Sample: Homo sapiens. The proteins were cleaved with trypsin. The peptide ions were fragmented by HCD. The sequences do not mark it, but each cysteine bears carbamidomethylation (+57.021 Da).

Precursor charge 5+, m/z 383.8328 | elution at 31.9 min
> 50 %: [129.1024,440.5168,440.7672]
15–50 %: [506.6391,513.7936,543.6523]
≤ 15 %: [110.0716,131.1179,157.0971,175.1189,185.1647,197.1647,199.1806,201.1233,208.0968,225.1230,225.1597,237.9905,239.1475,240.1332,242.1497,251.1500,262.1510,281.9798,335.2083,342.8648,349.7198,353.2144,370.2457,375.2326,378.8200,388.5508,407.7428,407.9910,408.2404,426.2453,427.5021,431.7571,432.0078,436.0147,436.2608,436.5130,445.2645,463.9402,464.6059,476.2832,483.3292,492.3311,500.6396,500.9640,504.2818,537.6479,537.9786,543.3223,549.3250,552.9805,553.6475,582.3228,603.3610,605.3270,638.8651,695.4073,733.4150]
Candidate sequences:
  GVLQKLIHHRKETLSR [high]
Mods: none
Chemical formula: C84H147N29O22
Theoretical neutral mass: 1914.1275 Da
Mass error: +0.0 ppm
Share of listed intensity explained: 51%
Backbone bonds with an ion: 14 of 15
Protein: NCK-interacting protein with SH3 domain (NCKIPSD, Q9NZQ3)
Residues: 91-106
Species: Homo sapiens
Order not fixed by the main ion series: G1-V2
Fragment annotation: 110.0716 (H immonium) | 129.1024 (a2+) | 157.0971 (b2+) | 175.1189 (y1+) | 201.1233 (internal LS) | 242.1497 (internal LQ) | 251.1500 (internal IH) | 262.1510 (y2+) | 342.8648 (y8+++) | 370.2457 (internal LQK) | 375.2326 (y3+) | 388.5508 (y9+++) | 426.2453 (y10+++) | 436.2608 (y7-H2O++) | 445.2645 (y7++) | 463.9402 (y11+++) | 476.2832 (y4+) | 483.3292 (internal LQKL) | 492.3311 (internal KLIH) | 506.6391 (y12+++) | 513.7936 (y8++) | 549.3250 (y13+++) | 582.3228 (y9++) | 605.3270 (y5+) | 638.8651 (y10++) | 695.4073 (y11++) | 733.4150 (y6+)